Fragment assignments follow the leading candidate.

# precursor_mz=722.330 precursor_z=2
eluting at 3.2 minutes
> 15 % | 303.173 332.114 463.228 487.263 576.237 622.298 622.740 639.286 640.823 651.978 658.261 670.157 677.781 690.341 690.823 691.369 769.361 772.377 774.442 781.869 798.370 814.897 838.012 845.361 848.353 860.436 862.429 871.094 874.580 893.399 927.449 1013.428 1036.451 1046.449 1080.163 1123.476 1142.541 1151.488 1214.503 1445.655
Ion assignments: y6 = 622.298, y7 +F = 769.361, y9 +DE = 1013.428, y11 +NS = 1214.503, b8 = 893.399, b6-NH3 = 658.261
Top hit: TKNSDEFAAAM[Oxidation]SR
Estimated confidence: 0.90
Modifications: oxidation on M11; Calculated mass: 1442.6460 Da; Intensity explained: 18%; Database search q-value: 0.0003; Neutral mass: 1442.645 Da; Stretches of unproven order: T1-K2, N3-S4, D5-E6, A9-R13

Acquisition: Digestion of the proteins employed trypsin.